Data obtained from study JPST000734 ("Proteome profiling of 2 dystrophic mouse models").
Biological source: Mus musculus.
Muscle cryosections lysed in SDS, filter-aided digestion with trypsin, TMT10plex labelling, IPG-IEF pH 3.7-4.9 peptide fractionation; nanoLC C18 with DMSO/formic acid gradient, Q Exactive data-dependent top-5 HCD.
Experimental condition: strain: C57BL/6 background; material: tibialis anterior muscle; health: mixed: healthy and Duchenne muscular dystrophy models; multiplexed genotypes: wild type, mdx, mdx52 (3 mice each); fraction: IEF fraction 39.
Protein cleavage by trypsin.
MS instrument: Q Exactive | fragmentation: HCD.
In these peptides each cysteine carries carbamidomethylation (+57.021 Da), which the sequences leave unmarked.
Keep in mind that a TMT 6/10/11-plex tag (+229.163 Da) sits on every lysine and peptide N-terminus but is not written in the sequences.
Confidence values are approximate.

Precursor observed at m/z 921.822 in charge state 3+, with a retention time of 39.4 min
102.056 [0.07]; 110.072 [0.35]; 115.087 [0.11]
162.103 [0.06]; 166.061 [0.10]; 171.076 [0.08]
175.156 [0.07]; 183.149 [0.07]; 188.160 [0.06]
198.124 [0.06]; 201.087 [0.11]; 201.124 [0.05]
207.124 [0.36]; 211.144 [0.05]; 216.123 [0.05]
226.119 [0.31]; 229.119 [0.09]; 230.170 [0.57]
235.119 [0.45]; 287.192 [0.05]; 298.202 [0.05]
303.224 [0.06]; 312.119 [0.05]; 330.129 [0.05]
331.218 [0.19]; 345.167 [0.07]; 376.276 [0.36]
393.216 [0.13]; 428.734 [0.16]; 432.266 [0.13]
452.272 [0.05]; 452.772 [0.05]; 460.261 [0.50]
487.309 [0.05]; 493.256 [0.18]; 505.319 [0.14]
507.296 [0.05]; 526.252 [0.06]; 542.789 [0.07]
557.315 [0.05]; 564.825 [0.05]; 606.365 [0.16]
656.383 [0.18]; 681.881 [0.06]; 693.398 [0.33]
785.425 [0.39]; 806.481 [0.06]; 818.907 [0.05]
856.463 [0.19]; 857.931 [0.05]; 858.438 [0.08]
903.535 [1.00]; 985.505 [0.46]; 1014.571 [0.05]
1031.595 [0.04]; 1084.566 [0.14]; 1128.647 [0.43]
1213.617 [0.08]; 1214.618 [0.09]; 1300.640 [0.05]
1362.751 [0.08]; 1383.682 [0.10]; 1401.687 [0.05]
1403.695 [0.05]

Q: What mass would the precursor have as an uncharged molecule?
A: With 1.00728 as the proton mass, (m/z − 1.00728) × 3 = 2762.444 Da.

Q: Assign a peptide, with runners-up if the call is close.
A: TEPVEAEVESTPHPQPLSTEK
Conf.: secure, 99%

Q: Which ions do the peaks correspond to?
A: [(102.056, "imm E"), (110.072, "imm H"), (183.149, "int PL-CO"), (198.124, "int PQ-CO"), (201.087, "int EA"), (201.124, "int LS"), (207.124, "int PH-CO"), (211.144, "int PL"), (226.119, "int PQ"), (229.119, "int VE"), (230.170, "intact tag"), (235.119, "int PH"), (303.224, "a1"), (312.119, "int EAE-H2O"), (330.129, "int EAE"), (331.218, "b1"), (376.276, "y1"), (432.266, "a2"), (452.272, "y6++"), (452.772, "y6++ 13C"), (460.261, "b2"), (487.309, "y2-H2O"), (505.319, "y2"), (507.296, "y7-H2O++"), (526.252, "int PVEAE"), (557.315, "b3"), (564.825, "y8++"), (606.365, "y3"), (656.383, "b4"), (681.881, "y10++"), (693.398, "y4"), (785.425, "b5"), (806.481, "y5"), (856.463, "b6"), (857.931, "b14-H2O++"), (858.438, "b14-H2O++ 13C"), (903.535, "y6"), (985.505, "b7"), (1014.571, "y7-NH3"), (1031.595, "y7"), (1084.566, "b8"), (1128.647, "y8"), (1213.617, "b9"), (1214.618, "b9 13C"), (1300.640, "b10"), (1362.751, "y10"), (1383.682, "b11-H2O"), (1401.687, "b11")]